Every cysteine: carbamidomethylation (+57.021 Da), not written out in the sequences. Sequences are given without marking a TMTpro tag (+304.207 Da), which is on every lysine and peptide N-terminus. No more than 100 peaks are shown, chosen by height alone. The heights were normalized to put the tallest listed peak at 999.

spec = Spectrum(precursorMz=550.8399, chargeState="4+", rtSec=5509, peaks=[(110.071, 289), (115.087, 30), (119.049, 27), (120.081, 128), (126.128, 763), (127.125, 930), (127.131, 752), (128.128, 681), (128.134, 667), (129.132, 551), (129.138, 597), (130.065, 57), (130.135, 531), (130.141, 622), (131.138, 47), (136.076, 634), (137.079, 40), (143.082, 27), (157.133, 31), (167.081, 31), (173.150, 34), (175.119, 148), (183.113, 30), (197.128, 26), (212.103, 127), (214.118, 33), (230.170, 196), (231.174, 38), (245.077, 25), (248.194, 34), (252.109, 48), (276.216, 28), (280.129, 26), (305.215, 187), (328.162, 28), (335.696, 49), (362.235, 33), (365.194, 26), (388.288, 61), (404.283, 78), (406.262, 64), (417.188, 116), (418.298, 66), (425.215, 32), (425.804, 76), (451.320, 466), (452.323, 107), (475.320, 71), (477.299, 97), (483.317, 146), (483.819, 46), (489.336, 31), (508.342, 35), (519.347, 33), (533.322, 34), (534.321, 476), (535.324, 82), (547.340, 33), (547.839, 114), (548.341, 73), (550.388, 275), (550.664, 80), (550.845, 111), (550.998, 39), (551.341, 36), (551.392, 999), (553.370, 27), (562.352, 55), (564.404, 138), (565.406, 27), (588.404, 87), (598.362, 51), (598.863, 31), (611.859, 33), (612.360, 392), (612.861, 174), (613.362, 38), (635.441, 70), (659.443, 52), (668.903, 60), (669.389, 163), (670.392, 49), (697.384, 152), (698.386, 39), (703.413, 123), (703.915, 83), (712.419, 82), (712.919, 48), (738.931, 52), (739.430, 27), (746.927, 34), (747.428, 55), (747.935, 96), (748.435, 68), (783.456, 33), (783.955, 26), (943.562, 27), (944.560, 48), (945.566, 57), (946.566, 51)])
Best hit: LKDEEISAAAIK
How sure: confident
Modified residues: only the fixed ones
Formula: C80[13C]21H173N17[15N]6O29
Theoretical neutral mass: 2199.3296 Da
Precursor error: +0.4 ppm
Intensity explained: 60%
Cleavages seen: 11 of 11
Taxon: Homo sapiens
Neutral mass: 2199.330 Da
Order taken from the database: none
What each peak is: 126.13 [tag reporter] | 127.13 [tag reporter] | 127.13 [tag reporter] | 128.13 [tag reporter] | 128.13 [tag reporter] | 129.13 [tag reporter] | 129.14 [tag reporter] | 130.14 [tag reporter] | 130.14 [tag reporter] | 131.14 [tag reporter] | 214.12 [internal-AAA] | 305.22 [whole tag] | 418.30 [b_1] | 425.80 [b_2^2] | 451.32 [y_1] | 452.32 [y_1 iso1] | 483.32 [b_3^2] | 483.82 [b_3^2 iso1] | 547.84 [b_4^2] | 548.34 [b_4^2 iso1] | 564.40 [y_2] | 565.41 [y_2 iso1] | 612.36 [b_5^2] | 612.86 [b_5^2 iso1] | 613.36 [b_5^2 iso2] | 635.44 [y_3] | 668.90 [b_6^2] | 703.41 [b_7-H2O^2] | 703.92 [b_7-H2O^2 iso1] | 712.42 [b_7^2] | 712.92 [b_7^2 iso1] | 738.93 [b_8-H2O^2] | 739.43 [b_8-H2O^2 iso1] | 747.94 [b_8^2] | 748.44 [b_8^2 iso1] | 783.46 [b_9^2] | 783.96 [b_9^2 iso1]

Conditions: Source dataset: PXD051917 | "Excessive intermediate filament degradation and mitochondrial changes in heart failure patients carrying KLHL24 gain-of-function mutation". Sample from Homo sapiens. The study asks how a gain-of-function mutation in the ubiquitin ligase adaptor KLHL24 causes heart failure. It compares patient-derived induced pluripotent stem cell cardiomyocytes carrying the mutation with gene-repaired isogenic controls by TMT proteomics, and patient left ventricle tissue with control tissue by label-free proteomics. Proteins were digested with trypsin. For these measurements the instrument was Orbitrap Exploris 480 and fragmentation was done by HCD.